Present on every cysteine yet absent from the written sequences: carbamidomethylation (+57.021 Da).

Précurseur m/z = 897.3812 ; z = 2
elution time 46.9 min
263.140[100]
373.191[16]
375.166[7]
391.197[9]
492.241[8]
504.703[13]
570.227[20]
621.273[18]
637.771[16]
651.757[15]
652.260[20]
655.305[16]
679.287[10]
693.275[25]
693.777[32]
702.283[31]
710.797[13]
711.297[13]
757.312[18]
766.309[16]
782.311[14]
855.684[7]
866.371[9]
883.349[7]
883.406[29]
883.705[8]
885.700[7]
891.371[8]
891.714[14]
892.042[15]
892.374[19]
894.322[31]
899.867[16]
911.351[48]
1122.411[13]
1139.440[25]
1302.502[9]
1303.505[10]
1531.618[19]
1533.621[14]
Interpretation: QGHNETDEPM[+15.9949]FTQPF
Confidence: likely
Other possibilities: QGHNETDEP[+15.9949]MFTQPF, unlikely
What each peak is (first sequence): y2 (263.14), y3 (391.20), y4 (492.24), y7 (883.41), b7 (782.31), b8 (911.35), b9++ (504.70), b11 (1302.50), b11++ (651.76), b12++ (702.28), b13 (1531.62), b13++ (766.31), y7-NH3 (866.37), b8-NH3 (894.32), b12-H2O++ (693.28), b12-NH3++ (693.78), b13-H2O++ (757.31), int. PM[+15.9949]FTQ (621.27), b11++ M+1 (652.26), b11 M+1 (1303.51)

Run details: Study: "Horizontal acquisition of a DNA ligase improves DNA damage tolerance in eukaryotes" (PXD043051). The sample comes from Adineta vaga. Sample details: material: whole animal soluble protein extract. Proteolysis: trypsin. Note that the instrument was timsTOF Pro.